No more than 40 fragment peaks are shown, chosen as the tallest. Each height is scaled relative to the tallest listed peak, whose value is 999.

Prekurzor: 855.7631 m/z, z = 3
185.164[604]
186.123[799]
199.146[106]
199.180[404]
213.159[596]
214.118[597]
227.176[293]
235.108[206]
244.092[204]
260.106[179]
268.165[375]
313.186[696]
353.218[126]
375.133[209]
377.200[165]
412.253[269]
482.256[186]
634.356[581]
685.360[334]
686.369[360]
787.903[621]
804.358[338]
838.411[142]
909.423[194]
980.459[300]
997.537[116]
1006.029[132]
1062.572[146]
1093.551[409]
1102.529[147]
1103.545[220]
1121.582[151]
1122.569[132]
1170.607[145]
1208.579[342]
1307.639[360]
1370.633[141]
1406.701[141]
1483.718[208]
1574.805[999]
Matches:
1) VLMQDFTGVPAVVDLAAMRDGMTK 0.90
Mods: none; Chemical formula: C111H185N29O34S3; Calculated mass: 2564.2801 Da; Error: -4.9 ppm; Intensity explained: 43%; Bond coverage: 8 of 23; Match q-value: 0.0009; Precursor neutral mass: 2564.267 Da
Fragment ions: 1574.805: y15, 787.903: y15 2+, 185.164: a2, 213.159: b2, 1093.551: y10, 268.165: int. VPA, 1307.639: y12, 1208.579: y11, 980.459: y9, 375.133: int. MQD, 909.423: y8, 482.256: int. PAVVD, 1102.529: y21-H2O 2+, 1406.701: y13

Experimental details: The sample under study is from Hyphomicrobium sp. MC8b. The sample: strain: MC8b; material: cells; medium: mineral minimal medium; time: exponential phase; genome: PRJEB40967. For digestion, trypsin was used. The mass spectrometer used for acquisition was Q Exactive HF.